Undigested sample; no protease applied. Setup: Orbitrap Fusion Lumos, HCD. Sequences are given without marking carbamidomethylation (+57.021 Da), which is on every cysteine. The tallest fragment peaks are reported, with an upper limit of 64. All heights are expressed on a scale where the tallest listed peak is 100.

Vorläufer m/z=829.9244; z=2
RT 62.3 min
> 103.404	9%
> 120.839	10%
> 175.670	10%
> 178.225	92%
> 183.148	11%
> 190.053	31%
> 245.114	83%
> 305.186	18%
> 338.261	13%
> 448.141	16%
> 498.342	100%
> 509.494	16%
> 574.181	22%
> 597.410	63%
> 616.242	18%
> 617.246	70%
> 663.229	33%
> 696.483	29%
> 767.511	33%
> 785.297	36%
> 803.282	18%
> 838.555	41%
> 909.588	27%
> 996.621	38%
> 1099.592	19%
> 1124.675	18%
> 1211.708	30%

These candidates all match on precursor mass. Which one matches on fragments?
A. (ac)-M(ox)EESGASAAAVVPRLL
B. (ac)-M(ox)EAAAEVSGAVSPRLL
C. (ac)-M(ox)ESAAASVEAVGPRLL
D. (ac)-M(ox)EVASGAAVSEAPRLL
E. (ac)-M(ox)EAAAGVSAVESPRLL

Result: A, (ac)-M(ox)EESGASAAAVVPRLL. Count the b and y ions that match: 12 for A, 2 for B, 2 for C, 2 for D and 2 for E.

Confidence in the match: 0.99
Fragment annotation: 498.342 = y4 | 597.410 = y5 | 696.483 = y6 | 767.511 = y7 | 838.555 = y8 | 909.588 = y9 | 996.621 = y10 | 1124.675 = y12 | 1211.708 = y13 | 190.053 = b1 | 448.141 = b3 | 663.229 = b6 | 574.181 = b5-H2O | 803.282 = b8-H2O